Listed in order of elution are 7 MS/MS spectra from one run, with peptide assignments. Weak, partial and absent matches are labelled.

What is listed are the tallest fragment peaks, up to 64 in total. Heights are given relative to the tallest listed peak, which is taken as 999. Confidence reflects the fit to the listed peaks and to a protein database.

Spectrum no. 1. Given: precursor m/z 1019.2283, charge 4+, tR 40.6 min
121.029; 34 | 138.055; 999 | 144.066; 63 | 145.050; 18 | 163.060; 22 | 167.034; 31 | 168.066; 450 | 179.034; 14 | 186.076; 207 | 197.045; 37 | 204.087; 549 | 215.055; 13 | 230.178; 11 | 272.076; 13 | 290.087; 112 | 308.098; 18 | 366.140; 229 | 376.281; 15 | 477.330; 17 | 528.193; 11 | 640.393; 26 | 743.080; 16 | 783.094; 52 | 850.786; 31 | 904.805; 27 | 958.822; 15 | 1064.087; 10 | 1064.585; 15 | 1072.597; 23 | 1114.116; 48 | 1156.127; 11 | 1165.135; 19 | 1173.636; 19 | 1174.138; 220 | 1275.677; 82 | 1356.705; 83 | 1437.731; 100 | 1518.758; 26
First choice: [TMT6plex]-TIEQERNASFVYTK[TMT6plex], glycosylated (about 1930 Da of glycan, composition uncertain) [90%]
Peak identities: 138.06 = HexNAc fragment | 144.07 = HexNAc fragment | 168.07 = HexNAc-2H2O | 186.08 = HexNAc-H2O | 204.09 = HexNAc | 290.09 = NeuGc-H2O | 308.10 = NeuGc | 366.14 = HexHexNAc | 376.28 = y1 | 477.33 = y2 | 528.19 = Hex2HexNAc | 640.39 = y3 | 783.09 = Y1 3+ | 850.79 = Y2 3+ | 904.81 = Y3 3+ | 958.82 = Y4 3+ | 1072.60 = Y0 2+ | 1174.14 = Y1 2+ | 1275.68 = Y2 2+ | 1356.71 = Y3 2+ | 1437.73 = Y4 2+ | 1518.76 = Y5 2+

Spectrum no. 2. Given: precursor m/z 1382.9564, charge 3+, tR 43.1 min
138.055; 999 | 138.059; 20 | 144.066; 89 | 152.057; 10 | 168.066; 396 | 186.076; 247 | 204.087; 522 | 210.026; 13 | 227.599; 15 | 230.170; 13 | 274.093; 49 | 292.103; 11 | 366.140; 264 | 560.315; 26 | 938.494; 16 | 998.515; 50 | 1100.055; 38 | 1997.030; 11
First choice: no reliable match

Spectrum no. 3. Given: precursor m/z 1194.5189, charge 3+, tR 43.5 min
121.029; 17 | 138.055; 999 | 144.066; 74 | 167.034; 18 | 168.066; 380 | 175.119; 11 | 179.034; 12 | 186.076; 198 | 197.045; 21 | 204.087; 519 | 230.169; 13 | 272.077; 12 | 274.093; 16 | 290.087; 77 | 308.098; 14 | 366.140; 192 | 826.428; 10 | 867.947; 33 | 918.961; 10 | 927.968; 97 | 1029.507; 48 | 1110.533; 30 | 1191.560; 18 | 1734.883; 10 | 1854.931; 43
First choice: unknown

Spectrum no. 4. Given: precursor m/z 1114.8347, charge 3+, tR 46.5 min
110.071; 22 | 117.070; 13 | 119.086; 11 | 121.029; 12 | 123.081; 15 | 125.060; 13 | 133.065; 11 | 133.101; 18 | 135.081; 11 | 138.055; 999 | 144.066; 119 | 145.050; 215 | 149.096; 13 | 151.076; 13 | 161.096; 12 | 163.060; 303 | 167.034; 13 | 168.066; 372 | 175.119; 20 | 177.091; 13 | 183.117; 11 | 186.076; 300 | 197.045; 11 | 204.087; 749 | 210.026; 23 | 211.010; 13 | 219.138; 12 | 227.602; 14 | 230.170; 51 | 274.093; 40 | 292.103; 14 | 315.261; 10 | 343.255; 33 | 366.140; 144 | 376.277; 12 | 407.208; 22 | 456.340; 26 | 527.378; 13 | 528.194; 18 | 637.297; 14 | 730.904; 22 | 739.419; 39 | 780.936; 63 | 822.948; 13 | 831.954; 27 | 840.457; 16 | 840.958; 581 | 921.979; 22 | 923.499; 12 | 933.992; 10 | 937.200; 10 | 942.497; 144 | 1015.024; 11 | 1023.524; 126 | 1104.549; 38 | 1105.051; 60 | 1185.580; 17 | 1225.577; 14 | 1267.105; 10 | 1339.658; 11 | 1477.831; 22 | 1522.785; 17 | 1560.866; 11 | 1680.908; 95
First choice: [TMT6plex]-LIASNITETMR, glycosylated (about 1865 Da of glycan, composition uncertain) [90%]
Peak identities: 138.06 = HexNAc fragment | 144.07 = HexNAc fragment | 168.07 = HexNAc-2H2O | 175.12 = y1 | 186.08 = HexNAc-H2O | 204.09 = HexNAc | 230.17 = whole tag | 315.26 = a1 | 343.26 = b1 | 366.14 = HexHexNAc | 407.21 = y3 | 456.34 = b2 | 527.38 = b3 | 528.19 = Hex2HexNAc | 637.30 = y5 | 739.42 = Y0 2+ | 840.96 = Y1 2+ | 942.50 = Y2 2+ | 1023.52 = Y3 2+ | 1104.55 = Y4 2+ | 1105.05 = Y4 2+ isotope | 1185.58 = Y5 2+ | 1477.83 = Y0 | 1680.91 = Y1

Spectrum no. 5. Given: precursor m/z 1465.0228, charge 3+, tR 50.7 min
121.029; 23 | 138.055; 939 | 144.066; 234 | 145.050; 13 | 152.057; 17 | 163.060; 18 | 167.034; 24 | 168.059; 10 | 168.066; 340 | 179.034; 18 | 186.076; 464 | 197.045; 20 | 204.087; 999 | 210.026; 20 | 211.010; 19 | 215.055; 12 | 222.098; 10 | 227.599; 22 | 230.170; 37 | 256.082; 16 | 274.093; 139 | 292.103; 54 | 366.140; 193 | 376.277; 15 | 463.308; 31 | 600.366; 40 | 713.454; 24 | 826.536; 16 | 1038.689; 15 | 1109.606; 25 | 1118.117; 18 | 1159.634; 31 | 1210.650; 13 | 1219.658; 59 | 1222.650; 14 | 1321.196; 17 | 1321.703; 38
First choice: [TMT6plex]-FTC[Carbamidomethyl]NQTTDVIIIHSK[TMT6plex] with an N-glycan of about 2158 Da, composition not settled [90%]
Peak identities: 138.06 = HexNAc fragment | 144.07 = HexNAc fragment | 168.07 = HexNAc-2H2O | 186.08 = HexNAc-H2O | 204.09 = HexNAc | 230.17 = whole tag | 274.09 = NeuAc-H2O | 292.10 = NeuAc | 366.14 = HexHexNAc | 376.28 = y1 | 463.31 = y2 | 600.37 = y3 | 713.45 = y4 | 826.54 = y5 | 1038.69 = y7 | 1118.12 = Y0 2+ | 1219.66 = Y1 2+ | 1321.20 = Y2 2+ | 1321.70 = Y2 2+ isotope

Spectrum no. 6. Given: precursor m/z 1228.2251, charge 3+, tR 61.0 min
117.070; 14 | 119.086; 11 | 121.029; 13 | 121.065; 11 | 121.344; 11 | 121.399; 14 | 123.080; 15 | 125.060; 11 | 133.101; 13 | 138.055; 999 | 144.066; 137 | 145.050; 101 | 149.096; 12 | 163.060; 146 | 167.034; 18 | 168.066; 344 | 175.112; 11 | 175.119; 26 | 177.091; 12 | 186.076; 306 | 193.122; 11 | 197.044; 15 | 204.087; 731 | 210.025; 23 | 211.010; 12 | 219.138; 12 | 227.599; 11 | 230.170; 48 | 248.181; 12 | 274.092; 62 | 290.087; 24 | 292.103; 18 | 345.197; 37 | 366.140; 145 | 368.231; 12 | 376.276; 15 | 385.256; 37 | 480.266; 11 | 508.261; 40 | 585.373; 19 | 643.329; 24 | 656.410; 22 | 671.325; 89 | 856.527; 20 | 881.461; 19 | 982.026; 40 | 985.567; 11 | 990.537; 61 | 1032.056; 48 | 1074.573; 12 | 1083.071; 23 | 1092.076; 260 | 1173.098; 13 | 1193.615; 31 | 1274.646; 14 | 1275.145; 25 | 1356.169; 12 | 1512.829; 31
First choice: [TMT6plex]-DYYPINESLASLPLR carrying about 1703 Da of N-glycan of unsettled composition [90%]
Peak identities: 138.06 = HexNAc fragment | 144.07 = HexNAc fragment | 168.07 = HexNAc-2H2O | 175.12 = y1 | 186.08 = HexNAc-H2O | 204.09 = HexNAc | 230.17 = whole tag | 345.20 = b1 | 366.14 = HexHexNAc | 368.23 = y3-NH3 | 385.26 = y3 | 480.27 = a2 | 508.26 = b2 | 585.37 = y5 | 643.33 = a3 | 656.41 = y6 | 671.33 = b3 | 856.53 = y8 | 881.46 = b5 | 985.57 = y9 | 990.54 = Y0 2+ | 1092.08 = Y1 2+ | 1193.62 = Y2 2+ | 1274.65 = Y3 2+ | 1275.15 = Y3 2+ isotope

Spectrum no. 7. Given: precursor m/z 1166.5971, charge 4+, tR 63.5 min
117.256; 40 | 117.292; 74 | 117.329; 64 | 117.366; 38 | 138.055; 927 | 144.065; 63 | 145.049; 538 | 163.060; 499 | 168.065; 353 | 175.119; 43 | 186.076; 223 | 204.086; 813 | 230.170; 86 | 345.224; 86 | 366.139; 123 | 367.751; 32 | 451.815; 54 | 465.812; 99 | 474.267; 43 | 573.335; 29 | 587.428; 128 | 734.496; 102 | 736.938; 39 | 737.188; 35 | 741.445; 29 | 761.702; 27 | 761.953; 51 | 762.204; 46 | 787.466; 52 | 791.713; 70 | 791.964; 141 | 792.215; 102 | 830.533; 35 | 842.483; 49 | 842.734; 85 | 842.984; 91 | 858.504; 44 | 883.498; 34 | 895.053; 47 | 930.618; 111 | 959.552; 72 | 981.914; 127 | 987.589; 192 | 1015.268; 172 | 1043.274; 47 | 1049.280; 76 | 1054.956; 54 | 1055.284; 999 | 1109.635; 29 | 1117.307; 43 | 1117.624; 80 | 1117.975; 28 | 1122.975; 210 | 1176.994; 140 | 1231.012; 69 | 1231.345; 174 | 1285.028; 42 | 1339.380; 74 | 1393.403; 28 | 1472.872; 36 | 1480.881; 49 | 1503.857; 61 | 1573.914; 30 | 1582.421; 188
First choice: [TMT6plex]-K[TMT6plex]FPVPFQK[TMT6plex]EN[Glycan:HexNAc2Hex8]VTATLVELGR [90%]
Mass error: +6.7 ppm
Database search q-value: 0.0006
Residues the ladder does not order: P3-V4, P5-K8, N10-V11, T14-L15, L18-G19
Peak identities: 138.06 = HexNAc fragment | 144.07 = HexNAc fragment | 168.07 = HexNAc-2H2O | 175.12 = y1 | 186.08 = HexNAc-H2O | 204.09 = HexNAc | 230.17 = whole tag | 345.22 = y3 | 366.14 = HexHexNAc | 367.75 = b2 2+ | 465.81 = b4 2+ | 474.27 = y4 | 573.34 = y5 | 587.43 = b1 | 734.50 = b2 | 787.47 = y7 | 791.71 = Y1 4+ | 791.96 = Y1 4+ isotope | 792.22 = Y1 4+ 2nd isotope | 830.53 = b8 2+ | 842.48 = Y2 4+ | 842.73 = Y2 4+ isotope | 842.98 = Y2 4+ 2nd isotope | 858.50 = y8 | 895.05 = b9 2+ | 930.62 = b4 | 959.55 = y9 | 987.59 = Y0 3+ | 1055.28 = Y1 3+ | 1122.98 = Y2 3+ | 1176.99 = Y3 3+ | 1231.01 = Y4 3+ | 1231.35 = Y4 3+ isotope | 1285.03 = Y5 3+ | 1480.88 = Y0 2+ | 1582.42 = Y1 2+

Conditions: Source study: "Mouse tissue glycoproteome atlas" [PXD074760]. The material is from Mus musculus. Sample details: strain: C57BL/6N; material: small intestine; extract: glycopeptide enriched (ZIC-HILIC); sex: 5 male and 5 female mice plus pooled reference in one TMT set. Proteolysis: trypsin. Acquisition details: instrument Orbitrap Exploris 240, fragmentation HCD.